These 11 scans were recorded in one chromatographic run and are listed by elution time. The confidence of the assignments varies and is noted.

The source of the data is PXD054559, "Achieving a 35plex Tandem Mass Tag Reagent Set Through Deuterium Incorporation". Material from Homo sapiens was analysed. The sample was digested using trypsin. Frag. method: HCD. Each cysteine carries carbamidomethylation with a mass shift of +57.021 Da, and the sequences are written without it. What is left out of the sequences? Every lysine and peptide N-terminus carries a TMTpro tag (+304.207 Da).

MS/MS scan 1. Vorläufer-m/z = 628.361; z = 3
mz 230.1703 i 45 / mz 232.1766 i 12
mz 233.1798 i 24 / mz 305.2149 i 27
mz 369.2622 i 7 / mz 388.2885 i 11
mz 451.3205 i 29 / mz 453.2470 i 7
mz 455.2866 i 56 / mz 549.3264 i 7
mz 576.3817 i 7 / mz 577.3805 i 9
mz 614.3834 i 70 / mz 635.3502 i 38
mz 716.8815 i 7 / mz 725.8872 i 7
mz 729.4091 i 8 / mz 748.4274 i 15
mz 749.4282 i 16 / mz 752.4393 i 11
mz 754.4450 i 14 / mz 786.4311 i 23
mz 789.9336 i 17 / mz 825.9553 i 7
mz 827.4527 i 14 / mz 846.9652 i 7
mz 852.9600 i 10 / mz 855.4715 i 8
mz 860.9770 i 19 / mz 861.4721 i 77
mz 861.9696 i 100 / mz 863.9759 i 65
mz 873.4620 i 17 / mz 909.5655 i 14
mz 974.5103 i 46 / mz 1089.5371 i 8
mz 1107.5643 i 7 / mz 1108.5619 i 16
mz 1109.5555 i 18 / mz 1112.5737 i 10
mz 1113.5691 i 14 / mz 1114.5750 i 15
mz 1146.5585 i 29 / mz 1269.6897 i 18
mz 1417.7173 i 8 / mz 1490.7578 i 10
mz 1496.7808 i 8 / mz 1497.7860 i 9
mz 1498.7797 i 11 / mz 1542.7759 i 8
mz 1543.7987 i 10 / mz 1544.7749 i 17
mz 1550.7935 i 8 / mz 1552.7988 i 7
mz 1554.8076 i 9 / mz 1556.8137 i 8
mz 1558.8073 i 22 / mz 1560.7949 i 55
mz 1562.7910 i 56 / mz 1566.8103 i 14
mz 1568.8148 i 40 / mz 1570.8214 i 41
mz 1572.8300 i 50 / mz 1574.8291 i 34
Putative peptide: KGDTSGDYK (99%)
Peak identities: 614.38 -> y2 | 455.29 -> b3++ | 974.51 -> y6 | 635.35 -> b7++ | 1146.56 -> y8 | 451.32 -> y1 | 305.21 -> cleaved tag | 786.43 -> y4 | 1269.69 -> b7 | 873.46 -> y5 | 909.57 -> b3 | 1089.54 -> y7 | 729.41 -> y3 | 369.26 -> b1++ | 549.33 -> b5++ | 716.88 -> b8++

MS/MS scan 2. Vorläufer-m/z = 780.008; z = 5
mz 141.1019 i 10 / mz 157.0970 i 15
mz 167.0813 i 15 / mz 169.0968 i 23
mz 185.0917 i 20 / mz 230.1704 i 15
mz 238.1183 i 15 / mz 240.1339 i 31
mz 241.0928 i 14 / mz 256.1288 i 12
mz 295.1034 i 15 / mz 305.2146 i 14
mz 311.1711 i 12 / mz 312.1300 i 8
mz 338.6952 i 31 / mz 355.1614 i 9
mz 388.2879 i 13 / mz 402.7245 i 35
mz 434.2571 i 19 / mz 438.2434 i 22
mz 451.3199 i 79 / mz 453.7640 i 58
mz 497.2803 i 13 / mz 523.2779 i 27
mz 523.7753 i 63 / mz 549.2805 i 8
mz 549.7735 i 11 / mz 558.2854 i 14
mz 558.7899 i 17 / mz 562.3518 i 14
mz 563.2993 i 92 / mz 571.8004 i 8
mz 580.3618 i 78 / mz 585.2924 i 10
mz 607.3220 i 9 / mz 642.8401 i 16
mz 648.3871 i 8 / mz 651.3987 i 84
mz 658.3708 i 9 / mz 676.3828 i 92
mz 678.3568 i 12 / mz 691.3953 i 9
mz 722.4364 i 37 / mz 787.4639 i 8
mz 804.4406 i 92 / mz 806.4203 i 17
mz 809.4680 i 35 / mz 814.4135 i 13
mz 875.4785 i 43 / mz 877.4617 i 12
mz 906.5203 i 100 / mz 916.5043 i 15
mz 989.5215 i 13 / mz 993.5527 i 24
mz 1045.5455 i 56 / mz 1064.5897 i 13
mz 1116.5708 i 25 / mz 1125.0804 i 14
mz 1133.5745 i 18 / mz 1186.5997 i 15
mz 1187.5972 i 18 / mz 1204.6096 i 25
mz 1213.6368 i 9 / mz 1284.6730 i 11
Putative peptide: EELQANGSAPAADKEEPAAAGSGAASPSAAEK selected as M+1 (99%)
Peak identities: 906.52 -> y6 | 563.30 -> b2 | 676.38 -> b3 | 804.44 -> b4 | 651.40 -> y3 | 451.32 -> y1 | 580.36 -> y2 | 453.76 -> y6++ | 875.48 -> b5 | 722.44 -> y4 | 809.47 -> y5 | 240.13 -> internal-APA | 1204.61 -> b9 | 993.55 -> y7 | 169.10 -> internal-AP | 185.09 -> internal-SP | 434.26 -> b1 | 1187.60 -> b9-H2O M+1 | 1133.57 -> b8 | 806.42 -> internal-DKEE | 238.12 -> internal-SAP-H2O | 1186.60 -> b9-H2O | 157.10 -> internal-SP-CO | 916.50 -> internal-PAADKE | 167.08 -> internal-SP-H2O | 305.21 -> cleaved tag | 1125.08 -> b16++ | 562.35 -> y2-H2O | 497.28 -> y7++ | 1064.59 -> y8 | 989.52 -> b6 | 311.17 -> internal-APAA | 256.13 -> internal-SAP | 141.10 -> internal-AP-CO | 691.40 -> internal-KEE | 658.37 -> b3-H2O | 355.16 -> internal-PAAD | 787.46 -> internal-PAADK | 648.39 -> a3

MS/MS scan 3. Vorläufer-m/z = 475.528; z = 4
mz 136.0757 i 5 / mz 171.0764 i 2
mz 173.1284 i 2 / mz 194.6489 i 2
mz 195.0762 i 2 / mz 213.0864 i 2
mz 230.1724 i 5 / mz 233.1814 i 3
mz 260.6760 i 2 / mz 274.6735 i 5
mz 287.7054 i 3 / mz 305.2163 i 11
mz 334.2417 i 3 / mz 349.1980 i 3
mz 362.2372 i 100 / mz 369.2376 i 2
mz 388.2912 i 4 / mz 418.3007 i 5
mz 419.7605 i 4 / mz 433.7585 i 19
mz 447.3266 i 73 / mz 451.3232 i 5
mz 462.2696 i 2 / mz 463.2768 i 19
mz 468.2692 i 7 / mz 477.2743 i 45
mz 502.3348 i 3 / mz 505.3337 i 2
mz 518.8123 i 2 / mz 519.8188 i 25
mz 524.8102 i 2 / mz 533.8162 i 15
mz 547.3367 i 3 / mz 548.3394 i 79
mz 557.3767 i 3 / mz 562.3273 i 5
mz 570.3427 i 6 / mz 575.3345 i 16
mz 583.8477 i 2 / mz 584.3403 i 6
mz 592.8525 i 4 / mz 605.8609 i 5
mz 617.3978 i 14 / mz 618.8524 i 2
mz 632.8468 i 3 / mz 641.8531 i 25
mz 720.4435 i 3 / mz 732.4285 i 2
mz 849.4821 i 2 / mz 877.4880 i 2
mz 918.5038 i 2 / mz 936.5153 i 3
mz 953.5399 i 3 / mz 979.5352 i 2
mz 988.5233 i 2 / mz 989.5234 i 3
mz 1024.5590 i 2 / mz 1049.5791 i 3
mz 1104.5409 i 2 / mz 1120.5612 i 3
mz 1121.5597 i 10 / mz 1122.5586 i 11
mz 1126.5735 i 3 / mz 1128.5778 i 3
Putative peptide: IRYESLTDPS(-h2o)K (90%)
Peak identities: 477.27 -> b5++ | 641.85 -> b8++ | 433.76 -> b4++ | 575.33 -> b7-H2O++ | 533.82 -> b6++ | 617.40 -> y3 | 305.22 -> cleaved tag | 468.27 -> b5-H2O++ | 584.34 -> b7++ | 451.32 -> y1 | 418.30 -> b1 | 136.08 -> immonium Y | 557.38 -> b2-NH3 | 953.54 -> b5 | 936.52 -> b5-NH3 | 632.85 -> b8-H2O++ | 720.44 -> b3-NH3 | 287.71 -> b2++ | 502.33 -> y2-H2O | 849.48 -> b4-NH3 | 260.68 -> y2++ | 369.24 -> b3++ | 732.43 -> y4 | 524.81 -> b6-H2O++

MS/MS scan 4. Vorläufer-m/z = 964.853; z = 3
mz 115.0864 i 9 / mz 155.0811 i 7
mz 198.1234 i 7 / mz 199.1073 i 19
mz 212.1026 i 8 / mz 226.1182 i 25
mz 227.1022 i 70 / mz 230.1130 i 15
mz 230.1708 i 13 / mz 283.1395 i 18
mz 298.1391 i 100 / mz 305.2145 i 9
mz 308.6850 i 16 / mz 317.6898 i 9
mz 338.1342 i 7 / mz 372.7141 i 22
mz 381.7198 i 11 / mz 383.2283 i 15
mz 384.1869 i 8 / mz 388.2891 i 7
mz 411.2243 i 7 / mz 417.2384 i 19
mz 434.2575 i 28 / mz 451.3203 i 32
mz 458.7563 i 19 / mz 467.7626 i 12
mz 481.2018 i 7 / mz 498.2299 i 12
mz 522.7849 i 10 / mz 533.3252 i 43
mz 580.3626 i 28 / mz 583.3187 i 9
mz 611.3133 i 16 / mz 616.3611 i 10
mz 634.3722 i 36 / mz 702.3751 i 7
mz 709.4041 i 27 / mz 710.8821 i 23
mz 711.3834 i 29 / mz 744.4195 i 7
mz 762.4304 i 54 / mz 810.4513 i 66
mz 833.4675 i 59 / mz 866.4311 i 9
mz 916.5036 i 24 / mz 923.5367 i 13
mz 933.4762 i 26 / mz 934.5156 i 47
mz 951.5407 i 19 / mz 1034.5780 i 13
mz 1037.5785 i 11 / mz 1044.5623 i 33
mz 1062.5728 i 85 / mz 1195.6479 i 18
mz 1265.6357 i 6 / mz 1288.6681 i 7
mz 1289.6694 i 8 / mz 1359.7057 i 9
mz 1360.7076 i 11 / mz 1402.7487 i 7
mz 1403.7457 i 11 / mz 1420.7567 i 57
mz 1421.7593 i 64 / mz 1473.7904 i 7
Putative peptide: EVTQATQPEAIPQGTNITEEK (99%)
Peak identities: 298.14 -> internal-PEA | 1062.57 -> b7 | 227.10 -> internal-PE | 810.45 -> y4 | 1421.76 -> y10 M+1 | 833.47 -> b5 | 1420.76 -> y10 | 762.43 -> b4 | 934.52 -> b6 | 533.33 -> b2 | 634.37 -> b3 | 1044.56 -> b7-H2O | 451.32 -> y1 | 711.38 -> y10++ M+1 | 434.26 -> b1 | 580.36 -> y2 | 709.40 -> y3 | 226.12 -> internal-QP | 916.50 -> b6-H2O | 710.88 -> y10++ | 199.11 -> internal-PE-CO | 1195.65 -> y8 | 283.14 -> internal-PQG | 611.31 -> internal-PQGTNI | 230.11 -> internal-TQ | 923.54 -> y5 | 1034.58 -> a7 | 498.23 -> internal-PQGTN | 1403.75 -> y10-H2O M+1 | 1360.71 -> b10 M+1 | 1037.58 -> y6 | 616.36 -> b3-H2O | 305.21 -> cleaved tag | 1359.71 -> b10 | 384.19 -> internal-PQGT | 1289.67 -> b9 M+1 | 212.10 -> internal-TQ-H2O | 744.42 -> b4-H2O | 198.12 -> internal-QP-CO | 1402.75 -> y10-H2O | 411.22 -> internal-PEAI | 702.38 -> y10-NH3++ | 1288.67 -> b9

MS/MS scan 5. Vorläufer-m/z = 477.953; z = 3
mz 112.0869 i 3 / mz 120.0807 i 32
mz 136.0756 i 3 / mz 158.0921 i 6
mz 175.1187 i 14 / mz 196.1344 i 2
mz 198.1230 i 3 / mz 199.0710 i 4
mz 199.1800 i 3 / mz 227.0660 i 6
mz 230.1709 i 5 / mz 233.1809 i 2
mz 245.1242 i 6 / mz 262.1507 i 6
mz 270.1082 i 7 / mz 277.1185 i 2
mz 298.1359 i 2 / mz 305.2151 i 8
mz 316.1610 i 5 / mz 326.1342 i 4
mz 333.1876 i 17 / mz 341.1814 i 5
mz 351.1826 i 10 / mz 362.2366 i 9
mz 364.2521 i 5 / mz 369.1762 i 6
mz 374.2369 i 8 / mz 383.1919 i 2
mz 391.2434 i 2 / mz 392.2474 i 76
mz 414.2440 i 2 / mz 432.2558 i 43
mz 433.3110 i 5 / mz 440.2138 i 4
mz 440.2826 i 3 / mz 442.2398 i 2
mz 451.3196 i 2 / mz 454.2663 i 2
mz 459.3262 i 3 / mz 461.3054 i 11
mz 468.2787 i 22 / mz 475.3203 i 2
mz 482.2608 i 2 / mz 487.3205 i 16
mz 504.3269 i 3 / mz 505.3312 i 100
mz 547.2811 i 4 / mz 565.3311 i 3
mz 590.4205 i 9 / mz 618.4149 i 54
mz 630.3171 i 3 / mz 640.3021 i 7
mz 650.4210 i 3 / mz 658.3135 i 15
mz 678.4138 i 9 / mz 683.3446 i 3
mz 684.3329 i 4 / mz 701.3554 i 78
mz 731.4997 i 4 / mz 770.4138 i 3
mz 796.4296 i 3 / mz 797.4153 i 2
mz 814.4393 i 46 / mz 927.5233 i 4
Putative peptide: SILLAT(-h2o)DVASR (85%)
Peak identities: 505.33 -> b2 | 701.36 -> y7 | 392.25 -> b1 | 618.41 -> b3 | 814.44 -> y8 | 432.26 -> y4 | 333.19 -> y3 | 487.32 -> b2-H2O | 175.12 -> y1 | 351.18 -> y7++ | 590.42 -> a3 | 305.22 -> cleaved tag | 270.11 -> internal-AT(-h2o)D | 262.15 -> y2 | 369.18 -> internal-AT(-h2o)DV | 158.09 -> y1-NH3 | 245.12 -> y2-NH3 | 364.25 -> a1 | 316.16 -> y3-NH3 | 927.52 -> y9 | 199.07 -> internal-T(-h2o)D | 731.50 -> b4 | 547.28 -> y5 | 684.33 -> y7-NH3 | 683.34 -> y7-H2O | 796.43 -> y8-H2O | 630.32 -> y6 | 112.09 -> immonium R-NH3 | 414.24 -> y4-H2O | 797.42 -> y8-NH3 | 383.19 -> internal-LAT(-h2o)D

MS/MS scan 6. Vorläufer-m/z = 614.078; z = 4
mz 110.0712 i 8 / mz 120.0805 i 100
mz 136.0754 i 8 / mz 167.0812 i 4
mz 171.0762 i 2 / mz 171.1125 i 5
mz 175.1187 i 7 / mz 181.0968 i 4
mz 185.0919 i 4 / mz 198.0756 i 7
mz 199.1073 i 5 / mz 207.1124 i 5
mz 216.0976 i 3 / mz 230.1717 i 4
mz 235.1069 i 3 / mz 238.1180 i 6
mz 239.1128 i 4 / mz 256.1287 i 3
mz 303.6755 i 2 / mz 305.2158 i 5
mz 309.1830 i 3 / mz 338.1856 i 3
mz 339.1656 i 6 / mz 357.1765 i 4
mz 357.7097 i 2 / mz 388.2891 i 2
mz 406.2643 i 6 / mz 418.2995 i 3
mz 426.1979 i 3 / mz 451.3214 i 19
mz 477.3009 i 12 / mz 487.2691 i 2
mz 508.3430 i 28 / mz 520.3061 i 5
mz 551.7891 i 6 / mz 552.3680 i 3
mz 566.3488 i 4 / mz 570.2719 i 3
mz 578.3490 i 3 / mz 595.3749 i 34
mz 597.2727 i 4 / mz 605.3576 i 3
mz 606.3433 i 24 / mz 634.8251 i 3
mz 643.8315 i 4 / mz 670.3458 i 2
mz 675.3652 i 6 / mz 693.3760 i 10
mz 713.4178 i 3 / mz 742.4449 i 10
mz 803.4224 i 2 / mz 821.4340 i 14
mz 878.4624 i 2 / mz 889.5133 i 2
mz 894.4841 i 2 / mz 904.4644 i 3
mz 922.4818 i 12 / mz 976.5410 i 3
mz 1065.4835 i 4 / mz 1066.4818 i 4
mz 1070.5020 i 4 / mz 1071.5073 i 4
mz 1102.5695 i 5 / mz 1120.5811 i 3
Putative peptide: TAESQTPTPSATSFFSGK selected as M+1 (99%)
Peak identities: 120.08 -> immonium F | 595.37 -> y3 | 508.34 -> y2 | 606.34 -> b3 | 451.32 -> y1 | 821.43 -> b5 | 922.48 -> b6 | 477.30 -> b2 | 742.44 -> y4 | 693.38 -> b4 | 406.26 -> b1 | 675.37 -> b4-H2O | 238.12 -> internal-PSA-H2O | 199.11 -> internal-TP | 1102.57 -> b8-H2O | 305.22 -> cleaved tag | 207.11 -> internal-SF-CO | 171.11 -> internal-TP-CO | 185.09 -> internal-PS | 357.18 -> internal-TPSA | 167.08 -> internal-PS-H2O | 181.10 -> internal-TP-H2O | 256.13 -> internal-PSA | 1120.58 -> b8 | 235.11 -> internal-SF | 904.46 -> b6-H2O | 216.10 -> internal-SQ | 976.54 -> y6 | 578.35 -> a3 | 894.48 -> a6 | 889.51 -> y5 | 803.42 -> b5-H2O

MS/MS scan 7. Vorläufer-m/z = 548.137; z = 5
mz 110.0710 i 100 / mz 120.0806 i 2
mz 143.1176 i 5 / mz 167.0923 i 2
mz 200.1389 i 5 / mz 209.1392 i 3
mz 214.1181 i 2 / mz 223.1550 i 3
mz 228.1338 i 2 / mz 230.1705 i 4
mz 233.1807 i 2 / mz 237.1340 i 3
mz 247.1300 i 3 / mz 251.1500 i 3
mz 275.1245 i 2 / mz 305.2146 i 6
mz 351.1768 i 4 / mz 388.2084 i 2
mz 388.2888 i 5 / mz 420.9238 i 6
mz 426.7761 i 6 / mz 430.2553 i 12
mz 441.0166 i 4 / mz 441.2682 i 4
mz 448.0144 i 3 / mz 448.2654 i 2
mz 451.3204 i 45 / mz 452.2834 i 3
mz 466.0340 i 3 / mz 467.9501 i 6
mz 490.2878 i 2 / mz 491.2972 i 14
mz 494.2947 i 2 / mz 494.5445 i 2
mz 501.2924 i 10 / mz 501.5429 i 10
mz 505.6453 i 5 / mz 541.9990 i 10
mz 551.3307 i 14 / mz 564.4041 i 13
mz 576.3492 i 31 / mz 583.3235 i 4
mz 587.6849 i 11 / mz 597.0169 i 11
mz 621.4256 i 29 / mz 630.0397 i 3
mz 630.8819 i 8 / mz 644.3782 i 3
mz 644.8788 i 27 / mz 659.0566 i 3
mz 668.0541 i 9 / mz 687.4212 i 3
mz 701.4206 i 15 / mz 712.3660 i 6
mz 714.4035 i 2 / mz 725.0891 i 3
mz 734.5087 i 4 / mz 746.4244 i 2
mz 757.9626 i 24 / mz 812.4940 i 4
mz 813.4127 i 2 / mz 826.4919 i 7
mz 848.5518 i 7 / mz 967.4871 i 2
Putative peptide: KDEIGHILHHVNIGLK selected as M+1 (99%)
Peak identities: 110.07 -> immonium H | 451.32 -> y1 | 576.35 -> b5++ | 621.43 -> y3 | 644.88 -> b6++ | 757.96 -> b8++ | 701.42 -> b7++ | 491.30 -> b3++ | 551.33 -> b9+++ | 564.40 -> y2 | 430.26 -> b6+++ | 597.02 -> b10+++ | 501.29 -> internal-HILH | 668.05 -> b12+++ | 826.49 -> b9++ | 848.55 -> y5 | 467.95 -> b7+++ | 426.78 -> b2++ | 305.21 -> cleaved tag | 200.14 -> internal-NI-CO | 505.65 -> b8+++ | 734.51 -> y4 | 351.18 -> internal-HVN | 223.16 -> internal-HI-CO | 209.14 -> internal-HV-CO | 630.04 -> b11+++ | 237.13 -> internal-HV | 247.13 -> internal-HH-CO | 251.15 -> internal-HI | 275.12 -> internal-HH | 388.21 -> internal-LHH | 228.13 -> internal-NI | 214.12 -> internal-VN

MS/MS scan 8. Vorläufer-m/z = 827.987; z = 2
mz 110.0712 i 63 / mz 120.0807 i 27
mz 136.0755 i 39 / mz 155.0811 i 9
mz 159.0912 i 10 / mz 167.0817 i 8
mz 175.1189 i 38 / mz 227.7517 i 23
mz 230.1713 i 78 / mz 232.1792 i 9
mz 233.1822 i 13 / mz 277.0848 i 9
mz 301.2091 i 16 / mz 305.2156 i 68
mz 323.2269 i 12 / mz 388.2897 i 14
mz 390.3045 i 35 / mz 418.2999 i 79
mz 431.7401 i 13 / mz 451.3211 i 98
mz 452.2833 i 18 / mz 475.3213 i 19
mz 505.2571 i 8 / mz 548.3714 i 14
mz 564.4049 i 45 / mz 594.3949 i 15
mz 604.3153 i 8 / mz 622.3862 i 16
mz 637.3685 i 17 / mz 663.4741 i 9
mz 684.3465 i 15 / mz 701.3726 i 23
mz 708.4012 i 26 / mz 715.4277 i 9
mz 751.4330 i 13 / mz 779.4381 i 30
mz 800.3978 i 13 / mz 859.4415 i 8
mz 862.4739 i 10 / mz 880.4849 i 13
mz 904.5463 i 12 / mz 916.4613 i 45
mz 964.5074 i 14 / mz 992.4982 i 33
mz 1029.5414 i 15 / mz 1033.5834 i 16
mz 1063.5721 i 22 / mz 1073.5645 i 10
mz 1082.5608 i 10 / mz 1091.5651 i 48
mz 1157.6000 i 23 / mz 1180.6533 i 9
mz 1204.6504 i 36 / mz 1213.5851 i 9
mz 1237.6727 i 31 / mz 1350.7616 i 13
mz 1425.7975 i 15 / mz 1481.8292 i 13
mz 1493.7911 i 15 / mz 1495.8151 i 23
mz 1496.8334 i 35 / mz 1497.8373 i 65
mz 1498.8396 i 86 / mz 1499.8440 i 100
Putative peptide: LGFEDGS(-h2o)VLK (50%); alternatively LGFED(-h2o)GSVLK (40%)
The peaks do not settle the modification site.
Peak identities, assuming the first: 451.32 -> y1 | 418.30 -> b1 | 305.22 -> cleaved tag | 1091.57 -> b8 | 564.40 -> y2 | 1204.65 -> b9 | 390.30 -> a1 | 992.50 -> b7 | 1237.67 -> y9 | 120.08 -> immonium F | 1063.57 -> a8 | 475.32 -> b2 | 622.39 -> b3 | 1033.58 -> y7 | 594.39 -> a3 | 964.51 -> a7 | 751.43 -> b4 | 904.55 -> y6 | 1073.56 -> b8-H2O | 1180.65 -> y8 | 663.47 -> y3

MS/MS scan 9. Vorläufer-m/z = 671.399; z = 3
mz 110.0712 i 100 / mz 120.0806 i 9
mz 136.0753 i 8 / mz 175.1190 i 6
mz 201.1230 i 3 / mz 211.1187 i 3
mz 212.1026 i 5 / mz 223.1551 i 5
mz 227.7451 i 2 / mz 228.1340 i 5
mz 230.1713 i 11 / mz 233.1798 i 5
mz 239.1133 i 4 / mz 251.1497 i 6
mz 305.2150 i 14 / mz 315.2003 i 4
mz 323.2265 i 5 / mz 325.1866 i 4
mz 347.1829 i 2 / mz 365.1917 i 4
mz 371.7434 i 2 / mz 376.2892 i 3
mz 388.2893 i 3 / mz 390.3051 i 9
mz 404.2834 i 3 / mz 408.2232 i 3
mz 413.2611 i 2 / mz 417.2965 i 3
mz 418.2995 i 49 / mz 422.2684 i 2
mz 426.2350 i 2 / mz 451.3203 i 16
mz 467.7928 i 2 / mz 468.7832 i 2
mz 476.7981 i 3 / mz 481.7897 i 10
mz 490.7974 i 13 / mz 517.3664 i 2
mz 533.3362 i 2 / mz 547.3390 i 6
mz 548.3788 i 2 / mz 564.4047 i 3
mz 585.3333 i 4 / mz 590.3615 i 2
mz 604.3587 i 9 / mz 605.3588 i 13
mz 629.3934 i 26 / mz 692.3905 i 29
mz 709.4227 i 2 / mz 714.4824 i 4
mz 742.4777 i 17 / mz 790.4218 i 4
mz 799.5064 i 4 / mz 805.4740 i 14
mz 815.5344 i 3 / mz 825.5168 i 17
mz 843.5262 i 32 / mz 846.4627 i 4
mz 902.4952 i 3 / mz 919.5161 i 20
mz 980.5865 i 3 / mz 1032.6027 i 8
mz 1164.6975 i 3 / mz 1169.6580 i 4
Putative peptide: LPNLTHLNLSGN(-nh3)K (75%)
Peak identities: 110.07 -> immonium H | 418.30 -> b1 | 843.53 -> b5 | 692.39 -> y4 | 629.39 -> b3 | 919.52 -> y6 | 825.52 -> b5-H2O | 742.48 -> b4 | 451.32 -> y1 | 805.47 -> y5 | 305.22 -> cleaved tag | 605.36 -> y3 | 490.80 -> b6++ | 481.79 -> b6-H2O++ | 604.36 -> b8++ | 390.31 -> a1 | 1032.60 -> y7 | 547.34 -> b7++ | 251.15 -> internal-HL | 223.16 -> internal-HL-CO | 212.10 -> internal-PN | 228.13 -> internal-NL | 365.19 -> internal-HLN | 1169.66 -> y8 | 714.48 -> a4 | 325.19 -> internal-PNL | 585.33 -> y8++ | 239.11 -> internal-TH | 902.50 -> y6-NH3 | 815.53 -> a5 | 201.12 -> internal-LS | 980.59 -> b6 | 211.12 -> internal-TH-CO | 426.24 -> internal-PNLT

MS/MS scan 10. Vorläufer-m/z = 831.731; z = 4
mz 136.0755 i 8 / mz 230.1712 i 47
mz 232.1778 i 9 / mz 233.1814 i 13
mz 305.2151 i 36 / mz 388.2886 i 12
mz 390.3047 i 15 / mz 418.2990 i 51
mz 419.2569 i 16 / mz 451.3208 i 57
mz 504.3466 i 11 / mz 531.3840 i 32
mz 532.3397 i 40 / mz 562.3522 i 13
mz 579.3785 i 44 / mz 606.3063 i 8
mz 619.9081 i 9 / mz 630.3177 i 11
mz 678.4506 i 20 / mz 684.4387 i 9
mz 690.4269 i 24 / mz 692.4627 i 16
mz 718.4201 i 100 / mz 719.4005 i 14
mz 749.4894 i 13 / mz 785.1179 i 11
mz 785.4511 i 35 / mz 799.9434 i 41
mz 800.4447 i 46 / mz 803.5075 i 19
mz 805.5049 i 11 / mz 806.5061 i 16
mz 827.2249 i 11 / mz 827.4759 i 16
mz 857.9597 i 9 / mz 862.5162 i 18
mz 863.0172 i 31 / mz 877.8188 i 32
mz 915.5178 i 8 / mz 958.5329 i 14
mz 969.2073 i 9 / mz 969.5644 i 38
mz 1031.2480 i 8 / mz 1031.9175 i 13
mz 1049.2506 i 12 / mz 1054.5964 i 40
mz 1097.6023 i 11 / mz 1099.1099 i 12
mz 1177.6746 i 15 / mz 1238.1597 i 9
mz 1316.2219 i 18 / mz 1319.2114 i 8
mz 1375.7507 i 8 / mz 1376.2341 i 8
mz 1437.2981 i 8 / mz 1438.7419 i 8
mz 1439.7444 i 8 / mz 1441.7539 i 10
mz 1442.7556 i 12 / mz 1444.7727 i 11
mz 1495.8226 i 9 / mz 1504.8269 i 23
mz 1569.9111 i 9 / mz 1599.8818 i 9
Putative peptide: LIFAGKQLEDGRTLSDYNIQK selected as M+2 (55%); alternatively LIFAGKQ(deam)LEDGRTLSDYNIQK selected as M+1 (45%)
The 1 Da shift has two readings: isotope or deamidation.
Peak identities, assuming the first: 451.32 -> y1 | 418.30 -> b1 | 800.44 -> y11++ M+1 | 579.38 -> y2 | 799.94 -> y11++ | 969.56 -> y5 | 305.22 -> cleaved tag | 785.45 -> b16+++ M+1 | 531.38 -> b2 | 863.02 -> b10++ M+1 | 678.45 -> b3 | 862.52 -> b10++ | 692.46 -> y3 | 806.51 -> b5 | 390.30 -> a1 | 749.49 -> b4 | 562.35 -> y2-NH3 | 785.12 -> b16+++ | 619.91 -> b6++ | 136.08 -> immonium Y

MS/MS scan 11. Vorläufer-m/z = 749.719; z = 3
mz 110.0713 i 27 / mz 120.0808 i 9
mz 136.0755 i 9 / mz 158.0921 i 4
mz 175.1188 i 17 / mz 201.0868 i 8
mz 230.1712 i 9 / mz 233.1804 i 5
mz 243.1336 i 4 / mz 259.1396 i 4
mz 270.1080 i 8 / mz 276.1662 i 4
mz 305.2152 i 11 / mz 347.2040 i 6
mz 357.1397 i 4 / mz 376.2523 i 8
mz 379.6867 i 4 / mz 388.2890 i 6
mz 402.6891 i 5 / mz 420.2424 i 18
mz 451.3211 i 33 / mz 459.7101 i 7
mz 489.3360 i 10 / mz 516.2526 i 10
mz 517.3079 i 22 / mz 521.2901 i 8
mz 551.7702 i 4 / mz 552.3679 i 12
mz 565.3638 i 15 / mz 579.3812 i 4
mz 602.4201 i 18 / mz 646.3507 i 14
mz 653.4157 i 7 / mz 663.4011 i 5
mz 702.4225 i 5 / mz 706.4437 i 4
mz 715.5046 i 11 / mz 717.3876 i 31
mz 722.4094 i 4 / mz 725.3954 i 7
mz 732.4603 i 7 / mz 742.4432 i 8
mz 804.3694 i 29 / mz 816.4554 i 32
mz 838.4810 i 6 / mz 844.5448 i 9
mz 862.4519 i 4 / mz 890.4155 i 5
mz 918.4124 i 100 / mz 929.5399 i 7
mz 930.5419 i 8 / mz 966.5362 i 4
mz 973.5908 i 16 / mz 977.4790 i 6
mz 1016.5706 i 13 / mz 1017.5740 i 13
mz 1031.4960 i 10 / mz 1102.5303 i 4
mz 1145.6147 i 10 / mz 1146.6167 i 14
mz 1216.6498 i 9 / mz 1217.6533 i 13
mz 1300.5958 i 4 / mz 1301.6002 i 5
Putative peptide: DTN(-nh3)GENIAESLVAEGLATR (70%)
Peak identities: 918.41 -> b6 | 816.46 -> y8 | 717.39 -> y7 | 804.37 -> b5 | 517.31 -> y5 | 420.24 -> b1 | 175.12 -> y1 | 646.35 -> y6 | 1146.62 -> y11 M+1 | 1217.65 -> y12 M+1 | 1017.57 -> y10 M+1 | 1016.57 -> y10 | 305.22 -> cleaved tag | 1145.61 -> y11 | 1031.50 -> b7 | 1216.65 -> y12 | 201.09 -> internal-AE | 930.54 -> y9 M+1 | 521.29 -> b2 | 929.54 -> y9 | 347.20 -> y3 | 890.42 -> a6 | 1301.60 -> b10-H2O M+1 | 276.17 -> y2 | 1300.60 -> b10-H2O | 158.09 -> y1-NH3 | 259.14 -> y2-NH3 | 1102.53 -> b8